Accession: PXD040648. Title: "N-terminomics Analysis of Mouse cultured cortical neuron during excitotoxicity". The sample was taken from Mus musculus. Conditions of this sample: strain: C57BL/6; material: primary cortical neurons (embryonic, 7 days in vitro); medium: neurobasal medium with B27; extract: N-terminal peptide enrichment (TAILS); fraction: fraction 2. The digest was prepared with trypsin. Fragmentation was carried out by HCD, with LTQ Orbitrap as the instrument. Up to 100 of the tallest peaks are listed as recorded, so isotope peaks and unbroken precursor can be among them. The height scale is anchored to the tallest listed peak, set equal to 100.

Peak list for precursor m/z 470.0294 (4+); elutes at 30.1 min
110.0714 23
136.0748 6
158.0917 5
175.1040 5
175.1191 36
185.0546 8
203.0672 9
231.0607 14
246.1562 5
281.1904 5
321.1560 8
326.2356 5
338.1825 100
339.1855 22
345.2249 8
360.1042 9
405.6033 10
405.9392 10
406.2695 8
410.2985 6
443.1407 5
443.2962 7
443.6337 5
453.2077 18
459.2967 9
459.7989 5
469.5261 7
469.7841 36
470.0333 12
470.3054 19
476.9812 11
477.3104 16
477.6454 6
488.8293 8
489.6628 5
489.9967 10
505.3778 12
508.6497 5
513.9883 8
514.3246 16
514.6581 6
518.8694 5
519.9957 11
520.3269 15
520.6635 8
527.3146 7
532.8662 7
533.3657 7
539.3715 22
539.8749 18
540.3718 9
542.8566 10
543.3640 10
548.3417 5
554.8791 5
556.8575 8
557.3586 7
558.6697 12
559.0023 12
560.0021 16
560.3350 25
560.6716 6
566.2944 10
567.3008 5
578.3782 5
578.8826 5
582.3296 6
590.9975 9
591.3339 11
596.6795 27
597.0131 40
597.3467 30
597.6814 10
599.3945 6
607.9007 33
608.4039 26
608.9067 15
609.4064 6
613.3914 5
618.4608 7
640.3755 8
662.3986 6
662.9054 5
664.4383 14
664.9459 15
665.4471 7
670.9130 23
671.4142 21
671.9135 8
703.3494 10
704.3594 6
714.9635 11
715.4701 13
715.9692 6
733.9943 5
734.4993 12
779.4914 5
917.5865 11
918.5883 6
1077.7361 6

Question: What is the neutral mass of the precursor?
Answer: Evaluating 4 × (m/z − 1.00728) gives 1876.088 Da.

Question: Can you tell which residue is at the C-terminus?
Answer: Arginine (R).

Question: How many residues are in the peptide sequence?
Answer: Peptide length = 16 residues.

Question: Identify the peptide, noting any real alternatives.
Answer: [Dimethyl:2H(4)]-GDDETLHK[Dimethyl:2H(4)]NNALK[Dimethyl:2H(4)]VAR
Probability: 0.90
Runners-up: none

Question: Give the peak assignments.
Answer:
| m/z | ion |
|---|---|
| 175.1191 | y1 |
| 246.1562 | y2 |
| 345.2249 | y3 |
| 505.3778 | y4 |
| 618.4608 | y5 |
| 917.5865 | y8 |
| 459.2967 | y8^2+ |
| 1077.7361 | y9 |
| 539.3715 | y9^2+ |
| 607.9007 | y10^2+ |
| 405.6033 | y10^3+ |
| 664.4383 | y11^2+ |
| 443.2962 | y11^3+ |
| 714.9635 | y12^2+ |
| 476.9812 | y12^3+ |
| 779.4914 | y13^2+ |
| 519.9957 | y13^3+ |
| 596.6795 | y15^3+ |
| 158.0917 | y1-NH3 |
| 470.0333 | prec^4+ |
| 360.1042 | DDE internal |
| 110.0714 | immonium H |
| 405.9392 | y10^3+ isotope |
| 406.2695 | y10^3+ 2nd isotope |
| 443.6337 | y11^3+ isotope |
| 459.7989 | y8^2+ isotope |
| 520.3269 | y13^3+ isotope |
| 520.6635 | y13^3+ 2nd isotope |
| 539.8749 | y9^2+ isotope |
| 540.3718 | y9^2+ 2nd isotope |
| 597.0131 | y15^3+ isotope |
| 597.3467 | y15^3+ 2nd isotope |
| 597.6814 | y15^3+ 3rd isotope |
| 608.4039 | y10^2+ isotope |
| 608.9067 | y10^2+ 2nd isotope |
| 609.4064 | y10^2+ 3rd isotope |
| 664.9459 | y11^2+ isotope |
| 665.4471 | y11^2+ 2nd isotope |
| 715.4701 | y12^2+ isotope |
| 715.9692 | y12^2+ 2nd isotope |
| 918.5883 | y8 isotope |

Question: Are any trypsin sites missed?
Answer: There are none.

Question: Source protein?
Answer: Myosin-10 (Myh10, Q61879), residues 1099 to 1114.

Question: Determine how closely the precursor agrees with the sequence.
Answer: Calc. m/z 470.0303, error -1.9 ppm.

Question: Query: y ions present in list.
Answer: y1, y2, y3, y4, y5, y8, y9, y10, y11, y12, y13 and y15.